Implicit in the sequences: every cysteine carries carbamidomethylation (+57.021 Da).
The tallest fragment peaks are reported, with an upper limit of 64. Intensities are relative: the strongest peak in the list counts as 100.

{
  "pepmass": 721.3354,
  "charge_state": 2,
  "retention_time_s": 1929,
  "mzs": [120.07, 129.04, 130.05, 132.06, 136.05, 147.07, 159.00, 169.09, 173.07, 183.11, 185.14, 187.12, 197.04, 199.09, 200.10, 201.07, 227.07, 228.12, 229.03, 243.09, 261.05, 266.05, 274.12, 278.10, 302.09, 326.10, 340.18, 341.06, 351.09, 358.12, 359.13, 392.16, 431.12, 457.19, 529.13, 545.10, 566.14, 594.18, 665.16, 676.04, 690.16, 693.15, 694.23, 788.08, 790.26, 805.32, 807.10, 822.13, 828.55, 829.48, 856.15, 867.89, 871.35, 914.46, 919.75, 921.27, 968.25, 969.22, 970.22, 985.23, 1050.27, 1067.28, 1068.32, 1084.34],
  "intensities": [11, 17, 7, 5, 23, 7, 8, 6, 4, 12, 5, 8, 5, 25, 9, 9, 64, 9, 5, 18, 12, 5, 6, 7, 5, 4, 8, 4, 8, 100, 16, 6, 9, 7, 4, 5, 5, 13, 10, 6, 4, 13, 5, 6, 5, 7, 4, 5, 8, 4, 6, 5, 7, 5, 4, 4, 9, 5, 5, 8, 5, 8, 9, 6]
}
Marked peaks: 358.12 [y3] | 243.09 [y2-H2O] | 359.13 [y3 13C] | 693.15 [b6] | 261.05 [y2 or b2-NH3] | 120.07 [F immonium] | 665.16 [a6] | 968.25 [b8-NH3] | 340.18 [y3-H2O] | 1067.28 [b9-NH3] | 985.23 [b8] | 278.10 [b2] | 805.32 [b7-NH3] | 457.19 [y4] | 392.16 [b3] | 1084.34 [b9] | 694.23 [b6 13C] | 969.22 [b8-NH3 13C] | 822.13 [b7] | 132.06 [y1] | 529.13 [b5-NH3]
ID: YNNPGFEYVPEL
Reliability: 0.99
PTMs: none; Formula: C68H92N14O21; Error: +0.1 ppm; Bonds covered: 7 of 11; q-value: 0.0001; Species: Drosophila melanogaster; Neutral mass: 1440.656 Da

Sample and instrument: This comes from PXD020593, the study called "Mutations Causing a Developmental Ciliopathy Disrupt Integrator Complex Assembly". Organisms in this study: Drosophila melanogaster and Homo sapiens. Sample conditions: strain: S2. Digest: trypsin. The peptides were measured on Orbitrap Fusion. Fragment masses are of low resolution, good to about 0.5 m/z.